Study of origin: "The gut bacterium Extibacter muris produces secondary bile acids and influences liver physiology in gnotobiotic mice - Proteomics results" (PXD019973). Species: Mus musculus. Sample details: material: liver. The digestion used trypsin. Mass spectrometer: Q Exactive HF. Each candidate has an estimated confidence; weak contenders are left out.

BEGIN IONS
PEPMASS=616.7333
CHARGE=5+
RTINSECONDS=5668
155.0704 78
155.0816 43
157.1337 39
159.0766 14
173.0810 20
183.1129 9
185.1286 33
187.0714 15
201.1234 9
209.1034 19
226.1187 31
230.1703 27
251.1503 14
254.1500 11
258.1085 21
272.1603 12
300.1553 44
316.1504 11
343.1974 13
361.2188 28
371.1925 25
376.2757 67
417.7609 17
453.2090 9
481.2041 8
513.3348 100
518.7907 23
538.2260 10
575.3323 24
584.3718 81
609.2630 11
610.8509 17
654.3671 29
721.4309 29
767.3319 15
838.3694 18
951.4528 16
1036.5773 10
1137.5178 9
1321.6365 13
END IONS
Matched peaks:
376.2757	y1+ +K[+229.1629]
513.3348	y2+ +H
584.3718	y3+ +A
721.4309	y4+ +H
361.2188	y4++
417.7609	y5++ +L
1036.5773	y7+ +SD
518.7907	y7++
575.3323	y8++ +L
610.8509	y9++ +A
654.3671	y10++ +S
185.1286	b2+ +IA
300.1553	b3+ +D
371.1925	b4+ +A
1321.6365	b14+
157.1337	a2+
272.1603	a3+
343.1974	a4+
155.0816	internal-PG
159.0766	internal-AS
183.1129	internal-LS-H2O
187.0714	internal-AD
201.1234	internal-LS
209.1034	internal-HA
226.1187	internal-PGA
251.1503	internal-HL
258.1085	internal-ADA
316.1504	internal-LSD
453.2090	internal-SDLH
481.2041	internal-HLDD
230.1703	tag ion
Proposed peptide: IADALASAAGHLDDLPGALSALSDLHAHK[+229.1629] (highly likely)
Monoisotopic mass: 3078.6301 Da; Cleavages seen: 13 of 28; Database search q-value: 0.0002; Taxon: Mus musculus; Precursor neutral mass: 3078.630 Da; Residues the ladder does not order: I1-A2, L5-D14, L15-L19, S23-D24